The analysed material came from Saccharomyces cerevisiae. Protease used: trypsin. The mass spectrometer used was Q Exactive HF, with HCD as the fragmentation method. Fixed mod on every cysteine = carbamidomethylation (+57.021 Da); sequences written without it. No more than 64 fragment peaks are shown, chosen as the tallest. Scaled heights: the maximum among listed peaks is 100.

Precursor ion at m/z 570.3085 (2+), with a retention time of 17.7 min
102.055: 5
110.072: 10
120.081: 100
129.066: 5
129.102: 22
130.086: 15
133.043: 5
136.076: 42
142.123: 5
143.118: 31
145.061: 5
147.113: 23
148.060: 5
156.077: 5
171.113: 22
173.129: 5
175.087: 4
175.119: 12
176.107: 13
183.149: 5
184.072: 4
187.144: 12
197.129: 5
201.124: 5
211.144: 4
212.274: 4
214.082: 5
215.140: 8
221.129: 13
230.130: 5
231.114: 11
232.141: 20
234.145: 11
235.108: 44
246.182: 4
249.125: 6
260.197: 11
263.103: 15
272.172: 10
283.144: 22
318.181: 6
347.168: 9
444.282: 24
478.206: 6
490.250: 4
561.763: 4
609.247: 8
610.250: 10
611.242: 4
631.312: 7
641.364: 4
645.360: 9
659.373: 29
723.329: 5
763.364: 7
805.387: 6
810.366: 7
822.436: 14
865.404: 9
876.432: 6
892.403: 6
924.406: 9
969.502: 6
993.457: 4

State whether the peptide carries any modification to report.
Negative.

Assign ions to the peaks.
| m/z | ion |
|---|---|
| 147.113 | y1 +K |
| 234.145 | y2 +S |
| 444.282 | y4 +PI |
| 659.373 | y7 +GGT |
| 822.436 | y8 +Y |
| 969.502 | y9 +F |
| 171.113 | b2 +AV |
| 318.181 | b3 +F |
| 129.102 | y1-18 |
| 130.086 | y1-17 |
| 641.364 | y7-18 |
| 143.118 | a2 |
| 173.129 | int IS-28 |
| 183.149 | int PI-28 |
| 201.124 | int IS |
| 211.144 | int PI |
| 120.081 | immonium F |
| 136.076 | immonium Y |

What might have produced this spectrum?
AVFYGGTPISK (confidence 0.99)

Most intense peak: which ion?
That's immonium F at m/z 120.081, in other words the immonium ion of phenylalanine.

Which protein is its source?
ATP-dependent RNA helicase SUB2 (SUB2, Q07478), residues 163 to 173.

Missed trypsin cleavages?
No site was missed.